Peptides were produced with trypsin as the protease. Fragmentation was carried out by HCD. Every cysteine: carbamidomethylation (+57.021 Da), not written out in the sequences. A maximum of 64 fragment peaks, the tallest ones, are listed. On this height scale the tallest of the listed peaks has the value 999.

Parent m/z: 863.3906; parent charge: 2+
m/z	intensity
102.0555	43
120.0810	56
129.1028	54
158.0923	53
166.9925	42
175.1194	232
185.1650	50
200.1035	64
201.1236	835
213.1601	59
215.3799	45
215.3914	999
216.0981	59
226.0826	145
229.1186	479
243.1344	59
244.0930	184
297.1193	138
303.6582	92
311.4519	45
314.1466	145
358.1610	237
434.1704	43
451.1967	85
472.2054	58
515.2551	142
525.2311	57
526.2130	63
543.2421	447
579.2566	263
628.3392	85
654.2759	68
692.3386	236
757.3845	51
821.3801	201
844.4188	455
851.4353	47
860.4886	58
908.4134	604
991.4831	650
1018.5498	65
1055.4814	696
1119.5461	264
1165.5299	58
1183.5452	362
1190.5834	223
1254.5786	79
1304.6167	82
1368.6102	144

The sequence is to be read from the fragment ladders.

From precursor m/z 863.3906 and charge 2+, the neutral mass comes to 1724.767 Da.

y series, reading in from the C-terminus, initial value water plus a proton (19.018):
y1 175.1194: +156.1016 = R
y3 451.1967: +276.0773 = possibly E + M(+15.99)
y4 579.2566: +128.0599 = Q
y5 692.3386: +113.0820 = L/I
y6 821.3801: +129.0415 = E
y7 908.4134: +87.0333 = S
y8 1055.4814: +147.0680 = F
y9 1183.5452: +128.0638 = Q
y10 1254.5786: +71.0334 = A
y11 1368.6102: +114.0316 = N
Intact peptide (MH+) less the final y ion: 357.16 = a stretch that the mass alone does not identify

The b series is read from the N-terminus and starts from a proton (1.007):
b2 229.1186: +228.1113 = possibly D + L/I, or E + V, or M + P
b3 358.1610: +129.0424 = E
b4 472.2054: +114.0444 = N
b5 543.2421: +71.0367 = A

So far the sequence reads (228.1113 Da)ENAQFSELQ(276.0773 Da)R, with masses in place of the unread parts. Any L could be I.

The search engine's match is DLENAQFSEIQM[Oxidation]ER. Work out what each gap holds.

DL weighs 228.111, for the gap of 228.1113.
M[Oxidation]E weighs 276.078, for the gap of 276.0773.
Total: 1724.768 Da calculated, 1724.767 Da from the precursor.

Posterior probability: 99%
Fragment ions:
* 102.0555 = immonium E
* 120.0810 = immonium F
* 158.0923 = y1-NH3
* 175.1194 = y1
* 200.1035 = int(AQ)
* 201.1236 = a2
* 216.0981 = int(EN-CO)
* 226.0826 = int(EN-H2O)
* 229.1186 = b2
* 243.1344 = int(LE)
* 244.0930 = int(EN)
* 314.1466 = int(NAQ)
* 358.1610 = b3
* 434.1704 = y3-NH3
* 451.1967 = y3
* 472.2054 = b4
* 515.2551 = y4-CH4SO
* 525.2311 = b5-H2O
* 526.2130 = b5-NH3
* 543.2421 = b5
* 579.2566 = y4
* 628.3392 = y5-CH4SO
* 654.2759 = b6-NH3
* 692.3386 = y5
* 757.3845 = y6-CH4SO
* 821.3801 = y6
* 844.4188 = y7-CH4SO
* 908.4134 = y7
* 991.4831 = y8-CH4SO
* 1055.4814 = y8
* 1119.5461 = y9-CH4SO
* 1165.5299 = y9-H2O
* 1183.5452 = y9
* 1190.5834 = y10-CH4SO
* 1254.5786 = y10
* 1304.6167 = y11-CH4SO
* 1368.6102 = y11